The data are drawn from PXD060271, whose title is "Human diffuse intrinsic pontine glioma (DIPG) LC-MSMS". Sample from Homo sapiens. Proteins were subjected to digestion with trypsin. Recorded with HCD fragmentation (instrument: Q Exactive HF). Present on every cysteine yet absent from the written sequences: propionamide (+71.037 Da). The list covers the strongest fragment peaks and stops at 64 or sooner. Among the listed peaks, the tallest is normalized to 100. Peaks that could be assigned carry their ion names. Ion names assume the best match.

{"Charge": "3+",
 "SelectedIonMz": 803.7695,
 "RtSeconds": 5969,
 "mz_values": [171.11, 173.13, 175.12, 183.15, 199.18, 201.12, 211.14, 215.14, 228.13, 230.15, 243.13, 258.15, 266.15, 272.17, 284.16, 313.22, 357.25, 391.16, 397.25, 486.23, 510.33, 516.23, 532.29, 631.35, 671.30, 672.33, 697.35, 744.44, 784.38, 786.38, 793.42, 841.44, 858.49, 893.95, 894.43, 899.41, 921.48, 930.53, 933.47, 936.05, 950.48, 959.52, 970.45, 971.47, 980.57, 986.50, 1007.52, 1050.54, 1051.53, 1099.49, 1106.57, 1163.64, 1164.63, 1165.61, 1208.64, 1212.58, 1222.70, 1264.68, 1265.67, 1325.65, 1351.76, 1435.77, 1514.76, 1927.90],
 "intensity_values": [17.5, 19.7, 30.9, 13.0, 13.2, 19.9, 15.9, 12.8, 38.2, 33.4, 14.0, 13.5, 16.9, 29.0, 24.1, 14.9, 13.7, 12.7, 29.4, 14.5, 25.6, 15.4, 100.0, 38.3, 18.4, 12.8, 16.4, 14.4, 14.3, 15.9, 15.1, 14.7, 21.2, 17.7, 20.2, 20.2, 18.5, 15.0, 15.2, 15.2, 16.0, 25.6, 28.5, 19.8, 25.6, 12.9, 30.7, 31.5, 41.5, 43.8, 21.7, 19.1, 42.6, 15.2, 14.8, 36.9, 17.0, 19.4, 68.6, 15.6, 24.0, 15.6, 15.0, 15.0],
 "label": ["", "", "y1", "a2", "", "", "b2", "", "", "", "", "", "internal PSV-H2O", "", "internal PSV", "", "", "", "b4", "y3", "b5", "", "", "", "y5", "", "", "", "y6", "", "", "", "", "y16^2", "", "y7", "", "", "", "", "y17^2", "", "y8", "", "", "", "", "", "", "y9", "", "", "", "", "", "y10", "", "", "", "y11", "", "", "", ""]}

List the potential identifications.
LPSVLISSVSTLLEADLGQHCR - confident, 98%

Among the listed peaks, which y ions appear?
y1, y3, y5, y6, y7, y8, y9, y10, y11, y16 and y17.

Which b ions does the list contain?
b2, b4 and b5.